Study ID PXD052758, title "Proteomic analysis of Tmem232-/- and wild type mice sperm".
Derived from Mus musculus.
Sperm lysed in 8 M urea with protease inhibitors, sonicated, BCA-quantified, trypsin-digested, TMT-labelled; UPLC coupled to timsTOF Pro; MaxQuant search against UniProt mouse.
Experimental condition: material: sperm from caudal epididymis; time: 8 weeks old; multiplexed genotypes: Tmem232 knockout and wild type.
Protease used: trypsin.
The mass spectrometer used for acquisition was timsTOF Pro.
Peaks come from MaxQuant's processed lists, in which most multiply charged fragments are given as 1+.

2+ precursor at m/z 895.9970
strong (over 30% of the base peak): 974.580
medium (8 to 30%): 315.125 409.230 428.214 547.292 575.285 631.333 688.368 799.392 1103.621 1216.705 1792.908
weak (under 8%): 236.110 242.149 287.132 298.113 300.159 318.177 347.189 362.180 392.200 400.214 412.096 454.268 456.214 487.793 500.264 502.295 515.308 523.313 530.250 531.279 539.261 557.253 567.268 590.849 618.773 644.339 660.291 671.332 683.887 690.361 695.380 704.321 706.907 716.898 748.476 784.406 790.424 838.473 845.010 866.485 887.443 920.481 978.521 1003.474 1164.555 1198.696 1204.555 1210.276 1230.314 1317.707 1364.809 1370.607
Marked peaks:
409.230: y3
748.476: y6
974.580: y8
487.793: y8++
1103.621: y9
1216.705: y10
428.214: b4
575.285: b5
688.368: b6
392.200: y3-NH3
1198.696: y10-H2O
671.332: b6-NH3
799.392: b7-H2O
287.132: a3
242.149: internal QL
Top hit: GEQLFLEPELIIPHR - 99%
Formula: C83H131N21O23
Monoisotopic mass: 1789.9727 Da
Error: +3.8 ppm
Backbone bonds with an ion: 6 of 14
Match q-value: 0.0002
Neutral mass: 1789.979 Da